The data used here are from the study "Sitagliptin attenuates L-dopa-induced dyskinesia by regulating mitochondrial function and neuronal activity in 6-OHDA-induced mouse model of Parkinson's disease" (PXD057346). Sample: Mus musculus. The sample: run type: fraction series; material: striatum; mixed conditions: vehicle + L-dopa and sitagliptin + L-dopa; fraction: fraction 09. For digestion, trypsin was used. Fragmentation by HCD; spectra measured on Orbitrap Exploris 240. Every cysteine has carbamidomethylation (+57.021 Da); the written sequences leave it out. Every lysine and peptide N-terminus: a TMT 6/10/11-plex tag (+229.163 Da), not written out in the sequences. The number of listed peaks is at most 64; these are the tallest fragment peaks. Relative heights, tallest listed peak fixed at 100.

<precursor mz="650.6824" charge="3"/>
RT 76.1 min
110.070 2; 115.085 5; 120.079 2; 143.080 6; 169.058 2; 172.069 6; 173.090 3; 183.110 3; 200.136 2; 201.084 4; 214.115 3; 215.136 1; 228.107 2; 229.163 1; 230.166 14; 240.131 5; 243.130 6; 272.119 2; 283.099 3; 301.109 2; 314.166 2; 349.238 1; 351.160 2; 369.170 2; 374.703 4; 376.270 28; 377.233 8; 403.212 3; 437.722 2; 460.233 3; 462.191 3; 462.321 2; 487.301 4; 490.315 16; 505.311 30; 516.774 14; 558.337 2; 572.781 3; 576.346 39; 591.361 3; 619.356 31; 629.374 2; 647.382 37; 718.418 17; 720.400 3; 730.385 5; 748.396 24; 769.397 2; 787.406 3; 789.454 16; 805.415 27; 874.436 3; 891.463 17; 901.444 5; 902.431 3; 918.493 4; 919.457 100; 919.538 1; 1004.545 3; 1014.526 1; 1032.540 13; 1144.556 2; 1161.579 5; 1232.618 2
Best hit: FLEEGNLEAAAAEK
Probability: 99%
Chemical formula: C81[13C]8H142N18[15N]2O28
Calculated monoisotopic mass: 1949.0512 Da
Precursor mass error: -13.2 ppm
Share of listed intensity explained: 90%
From protein: Oxysterol-binding protein-related protein 6 (Osbpl6, Q8BXR9)
Location: 884-897
Protein's organism: Mus musculus
Order not shown by the fragments: none
Ion assignments: 115.085 [int AA-CO], 120.079 [imm F], 143.080 [int AA], 172.069 [int GN], 173.090 [int EA-CO], 201.084 [int EA], 214.115 [int AAA], 215.136 [int LE-CO], 230.166 [intact tag], 243.130 [int LE], 272.119 [int EAA], 283.099 [int EGN-H2O], 301.109 [int EGN], 314.166 [int LEA], 349.238 [a1], 376.270 [y1], 377.233 [b1], 462.321 [a2], 487.301 [y2-H2O], 490.315 [b2], 505.311 [y2], 558.337 [y3-H2O], 576.346 [y3], 591.361 [a3], 619.356 [b3], 629.374 [y4-H2O], 647.382 [y4], 718.418 [y5], 720.400 [a4], 730.385 [b4-H2O], 748.396 [b4], 787.406 [y13++], 789.454 [y6], 805.415 [b5], 891.463 [a6], 901.444 [b6-H2O], 902.431 [b6-NH3], 918.493 [y7], 919.457 [b6], 1004.545 [a7], 1014.526 [b7-H2O], 1032.540 [b7], 1144.556 [b8-NH3], 1161.579 [b8], 1232.618 [b9]